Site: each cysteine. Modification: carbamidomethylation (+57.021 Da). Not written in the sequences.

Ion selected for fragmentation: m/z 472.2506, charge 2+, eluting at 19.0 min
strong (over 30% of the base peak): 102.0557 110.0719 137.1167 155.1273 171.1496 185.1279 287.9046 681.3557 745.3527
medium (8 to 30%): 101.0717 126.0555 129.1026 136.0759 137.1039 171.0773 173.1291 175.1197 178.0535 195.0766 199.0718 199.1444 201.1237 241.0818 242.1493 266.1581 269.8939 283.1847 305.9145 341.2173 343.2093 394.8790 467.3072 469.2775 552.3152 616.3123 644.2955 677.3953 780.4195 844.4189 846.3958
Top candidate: VVEM[Oxidation]QGVR[Label:13C(6)15N(4)] [confident, 99%]
Precursor mass error: +3.6 ppm | Matched intensity: 45% | Cleavages seen: 6 of 7 | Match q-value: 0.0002 | Residues the ladder does not order: G6-V7
Explained peaks: imm(Q) = 101.0717; imm(E) = 102.0557; a(2) = 171.1496; y(1) = 185.1279; b(2) = 199.1444; y(3) = 341.2173; y(4) = 469.2775; y(5)-CH4SO = 552.3152; y(5) = 616.3123; y(6)-CH4SO = 681.3557; y(6) = 745.3527; y(7)-CH4SO = 780.4195; y(7) = 844.4189

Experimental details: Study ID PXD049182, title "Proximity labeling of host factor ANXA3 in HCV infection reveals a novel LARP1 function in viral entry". The sample: organism: Homo sapiens; hepatitis C virus; strain: Huh7.5; material: cell lysate streptavidin pull-down; extract: biotinylated proteins, streptavidin enrichment, in-gel trypsin digest. Enzyme used for proteolysis: trypsin. The instrument was Q Exactive, and the fragmentation method was HCD.